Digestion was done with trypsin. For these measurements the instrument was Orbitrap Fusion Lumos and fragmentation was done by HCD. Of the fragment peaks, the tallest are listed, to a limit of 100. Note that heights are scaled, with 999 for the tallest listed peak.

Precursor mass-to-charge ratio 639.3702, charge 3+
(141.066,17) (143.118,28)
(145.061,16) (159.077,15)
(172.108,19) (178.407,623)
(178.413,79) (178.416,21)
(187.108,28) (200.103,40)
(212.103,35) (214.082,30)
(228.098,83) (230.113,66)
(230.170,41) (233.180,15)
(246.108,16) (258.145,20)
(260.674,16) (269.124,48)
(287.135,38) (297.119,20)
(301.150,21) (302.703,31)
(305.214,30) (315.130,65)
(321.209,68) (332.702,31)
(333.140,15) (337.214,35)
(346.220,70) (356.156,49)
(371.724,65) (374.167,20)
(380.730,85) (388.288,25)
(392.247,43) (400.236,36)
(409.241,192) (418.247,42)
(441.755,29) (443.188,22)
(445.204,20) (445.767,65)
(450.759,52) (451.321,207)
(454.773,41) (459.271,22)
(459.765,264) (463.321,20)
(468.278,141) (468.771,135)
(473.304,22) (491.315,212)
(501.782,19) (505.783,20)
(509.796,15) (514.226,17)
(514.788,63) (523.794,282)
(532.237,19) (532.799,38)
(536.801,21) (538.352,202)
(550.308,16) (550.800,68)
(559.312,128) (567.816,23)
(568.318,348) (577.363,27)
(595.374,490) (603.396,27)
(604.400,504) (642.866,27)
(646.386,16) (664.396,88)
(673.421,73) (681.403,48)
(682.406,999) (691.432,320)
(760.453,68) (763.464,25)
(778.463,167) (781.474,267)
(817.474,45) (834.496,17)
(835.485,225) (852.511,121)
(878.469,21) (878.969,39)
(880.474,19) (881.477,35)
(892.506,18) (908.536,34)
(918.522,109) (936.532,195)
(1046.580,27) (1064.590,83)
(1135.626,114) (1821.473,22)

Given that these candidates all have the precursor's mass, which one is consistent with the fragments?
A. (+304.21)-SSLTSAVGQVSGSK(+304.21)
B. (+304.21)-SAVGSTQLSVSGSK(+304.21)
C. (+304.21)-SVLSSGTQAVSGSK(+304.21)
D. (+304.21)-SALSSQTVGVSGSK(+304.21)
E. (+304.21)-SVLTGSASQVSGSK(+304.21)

(+304.21)-SVLSSGTQAVSGSK(+304.21), option C.

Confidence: very strong
Interpreted peaks:
  451.321 y1
  538.352 y2
  595.374 y3
  682.406 y4
  781.474 y5
  852.511 y6
  392.247 b1
  491.315 b2
  604.400 b3
  691.432 b4
  778.463 b5
  835.485 b6
  936.532 b7
  1064.590 b8
  1135.626 b9
  260.674 y2-H2O^2+
  577.363 y3-H2O
  664.396 y4-H2O
  332.702 y4-H2O^2+
  763.464 y5-H2O
  834.496 y6-H2O
  418.247 y6-NH3^2+
  532.799 y8-NH3^2+
  473.304 b2-H2O
  673.421 b4-H2O
  760.453 b5-H2O
  817.474 b6-H2O
  918.522 b7-H2O
  1046.580 b8-H2O
  463.321 a2
  908.536 a7
  141.066 int GT-H2O
  145.061 int SG
  159.077 int GT
  172.108 int QA-CO
  187.108 int VS
  200.103 int QA
  212.103 int TQ-H2O
  228.098 int SGT-H2O
  230.113 int TQ
  246.108 int SGT
  258.145 int AVS
  269.124 int GTQ-H2O
  287.135 int GTQ
  301.150 int TQA
  333.140 int SSGT
  374.167 int SGTQ
  305.214 tag ion